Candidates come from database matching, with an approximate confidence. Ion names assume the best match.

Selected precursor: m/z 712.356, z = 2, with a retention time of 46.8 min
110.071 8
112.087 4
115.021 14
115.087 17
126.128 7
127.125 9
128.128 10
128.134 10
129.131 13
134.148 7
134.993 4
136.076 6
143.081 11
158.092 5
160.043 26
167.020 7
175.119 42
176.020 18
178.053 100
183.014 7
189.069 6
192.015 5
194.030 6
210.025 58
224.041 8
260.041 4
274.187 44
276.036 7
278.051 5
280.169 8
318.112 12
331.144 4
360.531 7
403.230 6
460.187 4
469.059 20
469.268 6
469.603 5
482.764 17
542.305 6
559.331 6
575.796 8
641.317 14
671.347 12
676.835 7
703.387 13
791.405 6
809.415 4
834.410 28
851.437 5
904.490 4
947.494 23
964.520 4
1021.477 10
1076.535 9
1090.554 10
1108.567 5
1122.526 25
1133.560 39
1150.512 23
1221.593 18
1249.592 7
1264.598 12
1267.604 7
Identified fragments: 175.119 y1, 274.187 y2, 403.230 y3, 559.331 y4, 851.437 y6, 964.520 y7, 482.764 y7²⁺, 575.796 y9²⁺, 641.317 y10²⁺, 676.835 y11²⁺, 143.081 b2, 331.144 b4, 460.187 b5, 1021.477 b9, 1150.512 b10, 1249.592 b11, 158.092 y1-NH3, 542.305 y4-NH3, 671.347 y5-NH3, 834.410 y6-NH3, 947.494 y7-NH3, 1076.535 y8-NH3, 1133.560 y9-NH3, 1264.598 y10-NH3, 115.087 a2, 1122.526 a10, 1221.593 a11, 189.069 int. MG, 318.112 int. MGE, 112.087 imm R-NH3, 136.076 imm Y
Proposed peptide: AAMGELYEREVR [firm]
Mods: none
Monoisotopic mass: 1422.6925 Da
Matched intensity: 50%
Backbone bonds with an ion: 10 of 11
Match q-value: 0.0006
Protein match: Neurofilament heavy polypeptide (Nefh, P19246)
Position in protein: 138-149
Taxon: Mus musculus
Residues the ladder does not order: Y7-E8

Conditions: Organisms in this study: Acyrthosiphon pisum and Mus musculus. Carbonate membrane enrichment, NEM blocking of free cysteines, Lys-C/trypsin digestion, TMTpro labelling, SDC acid precipitation, DTT de-palmitoylation and iodoacetamide alkylation, high-pH RP fractionation into 20 fractions; nanoLC C18, Orbitrap Exploris 480, HCD. Sample conditions: material: tissue membrane protein fraction (pooled TMT mix of six tissues); tmt channels: kidney, heart, brain, liver, brown adipose tissue, white adipose tissue (2 replicates each), tissue mixture; extract: SDC-ACE enriched de-palmitoylated peptides; method: TMTpro labelling, high pH RP fractionation, Orbitrap Exploris 480, HCD; fraction: high pH fraction 01. Proteins were digested with trypsin. Ions fragmented via HCD.